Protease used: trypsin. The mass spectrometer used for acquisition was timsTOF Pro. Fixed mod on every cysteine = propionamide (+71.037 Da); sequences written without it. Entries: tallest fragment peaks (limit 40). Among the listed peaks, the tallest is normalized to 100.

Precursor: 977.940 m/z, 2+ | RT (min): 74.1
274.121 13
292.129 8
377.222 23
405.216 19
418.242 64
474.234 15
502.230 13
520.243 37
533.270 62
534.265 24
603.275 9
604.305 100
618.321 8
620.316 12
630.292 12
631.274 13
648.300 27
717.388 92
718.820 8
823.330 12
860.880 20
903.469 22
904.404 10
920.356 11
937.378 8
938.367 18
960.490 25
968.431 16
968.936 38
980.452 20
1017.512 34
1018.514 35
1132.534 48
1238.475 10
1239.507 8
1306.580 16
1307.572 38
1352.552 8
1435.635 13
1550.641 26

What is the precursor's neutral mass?
First m/z − 1.00728, then × 2: 1953.865 Da.

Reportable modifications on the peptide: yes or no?
Yes. Mods: deamidation on Q6.

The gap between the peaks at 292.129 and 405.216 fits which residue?
A difference of 113.087 is observed; it matches leucine or isoleucine (L/I), residue mass 113.084.

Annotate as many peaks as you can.
y4 at 418.242; y5 +D at 533.270; y6 +A at 604.305; y7 +L at 717.388; y8 +W at 903.469; y9 +G at 960.490; y10 +G at 1017.512; y11 +D at 1132.534; y12 +C at 1306.580; y13 +Q[+0.9840] at 1435.635; y14 +D at 1550.641; y16++ +GL at 860.880; y17++ +S at 904.404; b3 +FSG at 292.129; b4 +L at 405.216; b5 +D at 520.243; b7 +Q[+0.9840]C at 823.330; b8 +D at 938.367; b11 +GGW at 1238.475; b3-H2O at 274.121; b5-H2O at 502.230; b6-H2O at 631.274; b8-H2O at 920.356; p-H2O++ at 968.936; y10 isotope at 1018.514

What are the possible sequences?
FSGLDQ[+0.9840]CDGGWLADGSVR (0.99)

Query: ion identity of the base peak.
The peak at m/z 604.305 is assigned to y6, which represents the last 6 residues (ADGSVR), charge 1+.

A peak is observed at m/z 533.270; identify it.
That peak, m/z 533.270, is y5: the last 5 residues (DGSVR), charge 1+.